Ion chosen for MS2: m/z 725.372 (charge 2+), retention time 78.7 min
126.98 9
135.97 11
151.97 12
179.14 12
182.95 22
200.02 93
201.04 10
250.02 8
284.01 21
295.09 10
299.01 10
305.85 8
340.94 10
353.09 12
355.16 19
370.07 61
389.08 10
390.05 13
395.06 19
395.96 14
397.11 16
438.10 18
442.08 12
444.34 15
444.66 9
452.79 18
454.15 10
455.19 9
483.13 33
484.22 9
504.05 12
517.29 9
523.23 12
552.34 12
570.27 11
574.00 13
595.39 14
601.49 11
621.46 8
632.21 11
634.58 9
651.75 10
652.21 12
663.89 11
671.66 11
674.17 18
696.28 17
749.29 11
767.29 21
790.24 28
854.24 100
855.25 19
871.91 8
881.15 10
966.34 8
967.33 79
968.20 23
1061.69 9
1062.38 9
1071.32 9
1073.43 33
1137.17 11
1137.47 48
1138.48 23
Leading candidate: AQIGLLSASTM[Oxidation]GER
P(correct): 99%
Mods: oxidation on M11; Molecular formula: C59H104N18O22S; Theoretical neutral mass: 1448.7293 Da; Matched intensity: 48%; Protein match: Methyl-accepting chemotaxis protein (H16_B0233, Q0K4P0); Species: Cupriavidus necator; Measured neutral mass: 1448.729 Da
Peak labels: 854.24 (y8) | 200.02 (b2) | 967.33 (y9) | 370.07 (b4) | 1137.47 (y11) | 483.13 (b5) | 968.20 (y9 iso1) | 1138.48 (y11 iso1) | 182.95 (b2-NH3) | 767.29 (y7) | 855.25 (y8 iso1) | 696.28 (y6) | 353.09 (b4-NH3) | 295.09 (b3-H2O) | 484.22 (b5 iso1)

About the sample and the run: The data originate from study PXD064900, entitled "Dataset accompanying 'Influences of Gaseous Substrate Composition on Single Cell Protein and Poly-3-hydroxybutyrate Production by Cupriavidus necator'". Taxon: Cupriavidus necator H16. Conditions of this sample: strain: H16 (ATCC 17699); material: cell pellet; medium: defined minimal medium DSM 55 modified. Proteins were proteolysed with trypsin. The data come from Orbitrap Fusion Lumos. Expect fragment mass errors of up to 0.5 m/z.